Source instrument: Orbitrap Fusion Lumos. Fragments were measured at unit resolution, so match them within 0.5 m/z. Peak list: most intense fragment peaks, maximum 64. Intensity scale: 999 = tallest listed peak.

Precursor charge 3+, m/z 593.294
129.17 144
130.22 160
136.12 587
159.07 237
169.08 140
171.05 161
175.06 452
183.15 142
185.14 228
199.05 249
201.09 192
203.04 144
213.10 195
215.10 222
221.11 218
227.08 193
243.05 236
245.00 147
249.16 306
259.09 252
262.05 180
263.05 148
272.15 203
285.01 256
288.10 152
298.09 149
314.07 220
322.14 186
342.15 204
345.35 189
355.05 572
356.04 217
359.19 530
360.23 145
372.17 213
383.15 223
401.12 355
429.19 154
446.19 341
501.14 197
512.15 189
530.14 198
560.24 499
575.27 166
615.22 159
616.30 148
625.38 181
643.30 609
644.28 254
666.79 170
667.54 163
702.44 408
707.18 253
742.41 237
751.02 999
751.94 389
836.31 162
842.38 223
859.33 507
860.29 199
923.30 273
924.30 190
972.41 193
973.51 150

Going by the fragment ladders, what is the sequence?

Precursor (3+) at m/z 593.294: neutral mass 1776.860 Da.

Take water plus a proton (19.018) as the start and read the y series from the C-terminus:
y1 175.06: +156.04 = R
y2 262.05: +86.99 = S
y3 359.19: +97.14 = P
y4 446.19: +87.00 = S
y5 560.24: +114.05 = N
y6 707.18: +146.94 = possibly F, or M(+15.99)
y7 836.31: +129.13 = E
y8 923.30: +86.99 = S
From the final y ion to the whole peptide (MH+): 854.57 = a gap of unknown composition

b fragments, read from the N-terminus, starting with one proton (1.007):
b2 159.07: +158.06 = a gap consistent with A + S, or G + T
b3 272.15: +113.08 = L/I
b4 401.12: +128.97 = E
b5 530.14: +129.02 = E
b6 643.30: +113.16 = L/I
b7 742.41: +99.11 = V

The complement of y 923.30 lies 113.16 from b 742.41: L/I

From these steps alone: {158.06}LEELVLSE{146.94}NSPSR. L stands for leucine or isoleucine, which have the same mass.

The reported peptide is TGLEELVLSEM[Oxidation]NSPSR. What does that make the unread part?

158.06 = TG (calculated 158.069)
146.94 = M[Oxidation] (calculated 147.035)
Calculated mass 1776.856 Da; observed 1776.860 Da.

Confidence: 0.99
What each peak is: 159.07 = b2 | 175.06 = y1 | 262.05 = y2 | 272.15 = b3 | 342.15 = y3-17 | 359.19 = y3 | 360.23 = y3 iso1 | 383.15 = b4-18 | 401.12 = b4 | 429.19 = y4-17 | 446.19 = y4 | 512.15 = b5-18 | 530.14 = b5 | 560.24 = y5 | 643.30 = b6 | 644.28 = b6 iso1 | 666.79 = b12^2+ | 707.18 = y6 | 742.41 = b7 | 836.31 = y7 | 923.30 = y8 | 924.30 = y8 iso1